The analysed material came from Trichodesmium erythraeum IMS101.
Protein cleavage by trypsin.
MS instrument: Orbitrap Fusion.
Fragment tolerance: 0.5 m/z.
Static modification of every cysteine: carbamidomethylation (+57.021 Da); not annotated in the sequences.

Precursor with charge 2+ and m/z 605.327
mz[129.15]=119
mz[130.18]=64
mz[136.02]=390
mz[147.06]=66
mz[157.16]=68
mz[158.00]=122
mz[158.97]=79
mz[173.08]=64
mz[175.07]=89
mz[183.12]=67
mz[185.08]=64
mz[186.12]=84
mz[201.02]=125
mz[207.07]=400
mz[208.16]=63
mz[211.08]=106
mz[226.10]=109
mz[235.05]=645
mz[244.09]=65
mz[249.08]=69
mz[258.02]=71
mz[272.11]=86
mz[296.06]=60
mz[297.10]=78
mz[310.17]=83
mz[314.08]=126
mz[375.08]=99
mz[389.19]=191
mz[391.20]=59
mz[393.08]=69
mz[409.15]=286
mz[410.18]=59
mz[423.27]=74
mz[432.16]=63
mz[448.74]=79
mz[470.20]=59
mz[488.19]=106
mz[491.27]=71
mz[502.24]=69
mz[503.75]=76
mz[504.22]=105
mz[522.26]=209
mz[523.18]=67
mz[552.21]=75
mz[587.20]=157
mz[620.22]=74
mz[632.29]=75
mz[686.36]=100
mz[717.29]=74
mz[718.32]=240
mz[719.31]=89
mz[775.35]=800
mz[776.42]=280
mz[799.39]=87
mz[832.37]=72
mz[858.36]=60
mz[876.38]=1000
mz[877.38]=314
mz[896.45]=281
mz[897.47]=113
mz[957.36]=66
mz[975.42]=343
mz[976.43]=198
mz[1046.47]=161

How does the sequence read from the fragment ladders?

The precursor ion (m/z 605.327, charge 2+) has a neutral mass of 1208.639 Da.

y series, read from the C-terminus, starting from water plus a proton (19.018):
y1 175.07: +156.05 = R
y3 389.19: +214.12 = tentatively D + V, or L/I + T, order unknown
y4 504.22: +115.03 = D
y6 718.32: +214.10 = tentatively D + V, or L/I + T, order unknown
y7 775.35: +57.03 = G
y8 876.38: +101.03 = T
y9 975.42: +99.04 = V
y10 1046.47: +71.05 = A
Mass difference, last y ion to MH+: 163.18 = Y

These steps get as far as YAVTG<gap 214.10>D<gap 214.12>R, leaving the gaps open.

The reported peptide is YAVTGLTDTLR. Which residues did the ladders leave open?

LT accounts for the 214.10 gap (calc. 214.132).
TL accounts for the 214.12 gap (calc. 214.132).
Total: 1208.640 Da calculated, 1208.639 Da from the precursor.

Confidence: 99%
What each peak is: 158.00 y1-NH3, 175.07 y1, 207.07 a2, 235.05 b2, 389.19 y3, 488.19 y9^2, 504.22 y4, 587.20 b6-H2O or y5-H2O, 718.32 y6, 719.31 y6 iso1, 775.35 y7, 776.42 y7 iso1, 858.36 y8-H2O, 876.38 y8, 877.38 y8 iso1, 975.42 y9, 976.43 y9 iso1, 1046.47 y10